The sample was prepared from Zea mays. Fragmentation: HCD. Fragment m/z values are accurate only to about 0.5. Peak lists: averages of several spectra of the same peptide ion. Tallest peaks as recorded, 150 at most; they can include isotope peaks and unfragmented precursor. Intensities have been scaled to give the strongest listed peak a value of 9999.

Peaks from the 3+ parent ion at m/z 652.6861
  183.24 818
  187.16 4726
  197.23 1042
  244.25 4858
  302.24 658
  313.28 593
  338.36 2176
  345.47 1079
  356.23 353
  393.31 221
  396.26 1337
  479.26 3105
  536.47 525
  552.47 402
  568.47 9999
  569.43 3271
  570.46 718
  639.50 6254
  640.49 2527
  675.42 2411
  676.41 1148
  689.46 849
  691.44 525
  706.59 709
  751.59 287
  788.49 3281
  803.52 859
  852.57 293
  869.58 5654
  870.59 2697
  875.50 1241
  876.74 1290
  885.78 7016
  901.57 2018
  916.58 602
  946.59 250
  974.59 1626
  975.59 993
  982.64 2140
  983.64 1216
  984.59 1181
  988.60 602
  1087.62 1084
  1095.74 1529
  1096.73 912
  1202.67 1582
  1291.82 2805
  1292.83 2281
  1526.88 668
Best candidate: VSPEDHPVLLTEAPLNPK (prob. 0.90)
Chemical formula: C88H142N22O28
Calculated mass: 1955.0364 Da
Species: Zea mays
Residues the ladder does not order: V1-S2, P3-H6, P7-V8, T11-E12, P14-N16, P17-K18
Peak annotations: b2+ = 187.16; y2+ = 244.25; b4-NH3+ = 396.26; y5+ = 568.47; y5+ 13C = 569.43; y6+ = 639.50; y6+ 13C = 640.49; y7-NH3+ = 751.59; y8-NH3+ = 852.57; y8+ = 869.58; y8+ 13C = 870.59; y16-H2O++ = 876.74; y16++ = 885.78; a9+ = 946.59; b9+ = 974.59; b9+ 13C = 975.59; y9+ = 982.64; y9+ 13C = 983.64; b10+ = 1087.62; y10+ = 1095.74; y10+ 13C = 1096.73; y12+ = 1291.82; y12+ 13C = 1292.83; y14-NH3+ = 1526.88